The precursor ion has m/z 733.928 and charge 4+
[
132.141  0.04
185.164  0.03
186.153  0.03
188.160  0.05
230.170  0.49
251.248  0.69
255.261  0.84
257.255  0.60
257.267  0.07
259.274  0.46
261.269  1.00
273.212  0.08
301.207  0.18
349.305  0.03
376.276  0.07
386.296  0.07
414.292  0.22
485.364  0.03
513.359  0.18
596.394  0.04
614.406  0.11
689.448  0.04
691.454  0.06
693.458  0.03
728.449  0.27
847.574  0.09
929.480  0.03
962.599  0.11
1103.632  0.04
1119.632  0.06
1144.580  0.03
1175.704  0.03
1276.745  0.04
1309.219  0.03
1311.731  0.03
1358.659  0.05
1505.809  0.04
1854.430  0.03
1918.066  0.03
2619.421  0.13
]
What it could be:
  [TMT6plex]-AIVTNPSGTK[TMT6plex]NDTNVDNK[TMT6plex]K[TMT6plex] 0.99
Intensity explained: 32%
Bond coverage: 11 of 18
Protein: Calponin-homology (CH) domain-containing protein (MGAL_10B092334B, A0A8B6CEG0)
Position in protein: 1426-1444
Assignments:
  376.276 y1
  847.574 y3
  962.599 y4
  1175.704 y6
  1276.745 y7
  1505.809 y9
  301.207 b1
  414.292 b2
  513.359 b3
  614.406 b4
  728.449 b5
  596.394 b4-H2O
  273.212 a1
  386.296 a2
  485.364 a3
  230.170 tag ion

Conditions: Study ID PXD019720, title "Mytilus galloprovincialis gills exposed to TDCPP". Material from Mytilus galloprovincialis was analysed. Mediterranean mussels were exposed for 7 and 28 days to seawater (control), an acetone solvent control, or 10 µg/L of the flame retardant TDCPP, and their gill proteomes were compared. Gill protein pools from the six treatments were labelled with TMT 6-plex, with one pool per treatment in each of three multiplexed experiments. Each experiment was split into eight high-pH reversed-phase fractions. Experimental condition: run type: fraction series; material: gills; mixed conditions: control, solvent control (acetone) and TDCPP 10 µg/L at 7 and 28 days; extract: high pH reversed-phase peptide fraction; fraction: fraction 6. Proteins were subjected to digestion with trypsin. Spectra from LTQ Orbitrap Elite.